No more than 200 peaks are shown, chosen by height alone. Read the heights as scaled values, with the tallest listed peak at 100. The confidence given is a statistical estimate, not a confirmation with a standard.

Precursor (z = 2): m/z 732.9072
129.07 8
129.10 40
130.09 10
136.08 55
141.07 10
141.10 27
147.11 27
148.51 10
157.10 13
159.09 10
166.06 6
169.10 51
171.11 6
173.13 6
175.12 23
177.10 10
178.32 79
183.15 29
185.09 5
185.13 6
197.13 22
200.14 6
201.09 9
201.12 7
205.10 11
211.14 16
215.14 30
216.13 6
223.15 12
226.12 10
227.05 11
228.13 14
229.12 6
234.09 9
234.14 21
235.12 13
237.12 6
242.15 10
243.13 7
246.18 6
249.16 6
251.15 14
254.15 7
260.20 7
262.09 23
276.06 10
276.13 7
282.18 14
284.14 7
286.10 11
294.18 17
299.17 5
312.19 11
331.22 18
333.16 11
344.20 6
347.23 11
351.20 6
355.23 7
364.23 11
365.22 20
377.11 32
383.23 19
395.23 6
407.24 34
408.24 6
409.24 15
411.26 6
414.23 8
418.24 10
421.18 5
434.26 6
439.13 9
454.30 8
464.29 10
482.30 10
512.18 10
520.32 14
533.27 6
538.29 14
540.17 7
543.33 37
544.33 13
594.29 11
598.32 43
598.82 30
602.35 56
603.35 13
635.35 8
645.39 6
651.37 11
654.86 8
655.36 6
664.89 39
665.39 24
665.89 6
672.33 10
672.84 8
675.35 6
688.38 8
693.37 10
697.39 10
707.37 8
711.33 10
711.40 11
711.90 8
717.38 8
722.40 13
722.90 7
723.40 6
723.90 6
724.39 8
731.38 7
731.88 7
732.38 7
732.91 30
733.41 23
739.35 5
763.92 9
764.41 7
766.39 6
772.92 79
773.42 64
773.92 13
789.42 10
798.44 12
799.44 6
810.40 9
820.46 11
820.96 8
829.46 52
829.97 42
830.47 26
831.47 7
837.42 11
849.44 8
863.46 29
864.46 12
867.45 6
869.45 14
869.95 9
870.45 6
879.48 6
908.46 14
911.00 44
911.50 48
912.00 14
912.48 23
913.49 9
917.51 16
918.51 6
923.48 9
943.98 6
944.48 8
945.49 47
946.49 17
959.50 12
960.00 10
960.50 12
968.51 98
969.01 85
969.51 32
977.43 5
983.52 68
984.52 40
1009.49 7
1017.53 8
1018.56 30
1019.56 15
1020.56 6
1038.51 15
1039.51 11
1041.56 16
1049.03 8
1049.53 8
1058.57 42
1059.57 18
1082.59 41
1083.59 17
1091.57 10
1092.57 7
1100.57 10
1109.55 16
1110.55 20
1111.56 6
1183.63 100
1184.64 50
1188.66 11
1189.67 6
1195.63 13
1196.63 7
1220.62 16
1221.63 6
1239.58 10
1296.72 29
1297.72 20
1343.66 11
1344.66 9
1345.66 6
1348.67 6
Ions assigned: y1 at 147.11; y2 at 246.18; y3 at 409.24; y4 at 538.29; y5 at 651.37; y6 at 798.44; y7 at 912.48; y8 at 983.52; y9 at 1082.59; y10 at 1183.63; y11 at 1296.72; y12++ at 697.39; b2 at 169.10; b3 at 282.18; b4 at 383.23; b5 at 482.30; y1-H2O at 129.10; y1-NH3 at 130.09; y12-H2O++ at 688.38; b4-H2O at 365.22; b5-H2O at 464.29; a2 at 141.10; a4 at 355.23; a5 at 454.30; p-NH3++ at 724.39; p++ at 732.91; internal PIT-H2O at 294.18; internal PIT at 312.19; internal ANF at 333.16; internal PITV at 411.26; imm(Y) at 136.08; p++ M+1 at 733.41; y6 M+1 at 799.44; y7 M+1 at 913.49; y8 M+1 at 984.52; y9 M+1 at 1083.59; y10 M+1 at 1184.64; y11 M+1 at 1297.72
Putative IDs:
1. APITVANFIEYVK [likely, 75%]
2. APLTVANFIEYVK [unlikely, 25%]
Neutral mass: 1463.800 Da

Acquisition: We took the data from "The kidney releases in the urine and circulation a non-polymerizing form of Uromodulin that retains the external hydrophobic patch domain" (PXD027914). Recorded for this sample: organism: Homo sapiens; method: Orbitrap Fusion Lumos, trypsin digest, EThcD. Proteins were proteolysed with trypsin. Method used for fragmentation: HCD.